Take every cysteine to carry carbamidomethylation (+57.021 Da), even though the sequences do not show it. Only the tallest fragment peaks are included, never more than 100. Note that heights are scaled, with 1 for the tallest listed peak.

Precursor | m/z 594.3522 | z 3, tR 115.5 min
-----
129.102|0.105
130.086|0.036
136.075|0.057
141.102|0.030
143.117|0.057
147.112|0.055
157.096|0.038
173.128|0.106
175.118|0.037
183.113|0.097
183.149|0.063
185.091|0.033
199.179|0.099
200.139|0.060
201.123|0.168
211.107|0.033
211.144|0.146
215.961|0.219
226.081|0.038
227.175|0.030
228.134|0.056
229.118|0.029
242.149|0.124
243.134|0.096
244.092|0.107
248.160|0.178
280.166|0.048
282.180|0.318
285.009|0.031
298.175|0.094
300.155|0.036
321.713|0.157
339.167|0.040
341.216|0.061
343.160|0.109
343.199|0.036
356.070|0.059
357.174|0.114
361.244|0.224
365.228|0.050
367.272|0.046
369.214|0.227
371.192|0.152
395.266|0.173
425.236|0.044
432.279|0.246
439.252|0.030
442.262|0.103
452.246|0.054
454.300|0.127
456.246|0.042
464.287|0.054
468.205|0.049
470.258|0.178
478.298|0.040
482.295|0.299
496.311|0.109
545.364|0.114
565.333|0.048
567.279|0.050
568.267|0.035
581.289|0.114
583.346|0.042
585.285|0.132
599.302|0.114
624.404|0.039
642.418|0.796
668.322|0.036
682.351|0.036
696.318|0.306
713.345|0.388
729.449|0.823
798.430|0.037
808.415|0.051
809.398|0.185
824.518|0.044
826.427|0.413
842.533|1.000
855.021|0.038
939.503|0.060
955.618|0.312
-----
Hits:
1) AGIEVENIIISPLALTK (confidence 0.99)
Elemental formula: C81H141N19O25 | Theoretical neutral mass: 1780.0346 Da | Intensity explained: 86% | Protein: Cell division protein FtsA (ftsA, A0AAX1JZP4) | Residues: 176-192 | Protein's organism: Streptococcus mutans | Stretches of unproven order: A1-I3
Peak assignments:
842.533,y8
729.449,y7
642.418,y6
826.427,b8
713.345,b7
282.180,int PLA
955.618,y9
696.318,b7-17
432.279,y4
369.214,int SPLA
361.244,y3
809.398,b8-17
470.258,b5
248.160,y2
395.266,int PLAL
201.123,int IS
321.713,y6^2
371.192,b4
211.144,int PL
454.300,int NIII
242.149,b3
581.289,b6-18
545.364,y5
357.174,int ENI
599.302,b6
496.311,int PLALT
343.160,int VEN
244.092,int EN
173.128,int IS-28
129.102,y1-18
442.262,a5
199.179,int II-28
183.113,int IS-18
243.134,int IE
298.175,int ISP
183.149,int PL-28
341.216,int NII
200.139,int NI-28
228.134,int NI
147.112,y1
452.246,b5-18
808.415,b8-18
365.228,y7^2
280.166,int ISP-18
824.518,y8-18
456.246,int VENI
339.167,int ENI-18
624.404,y6-18
226.081,int EN-18
157.096,int SP-28
798.430,a8
130.086,y1-17
300.155,int GIE
343.199,a4
185.091,int SP
211.107,int EV-18
227.175,int II
229.118,int EV

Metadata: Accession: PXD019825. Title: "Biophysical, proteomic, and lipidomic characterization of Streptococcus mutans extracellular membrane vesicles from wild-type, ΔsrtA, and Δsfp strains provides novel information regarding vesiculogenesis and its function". This sample is of Streptococcus mutans serotype C origin. Experimental condition: material: cytoplasmic membrane; medium: Terleckyj defined medium; genotype: sfp deletion. Digestion protease: trypsin. These spectra were measured on Q Exactive HF.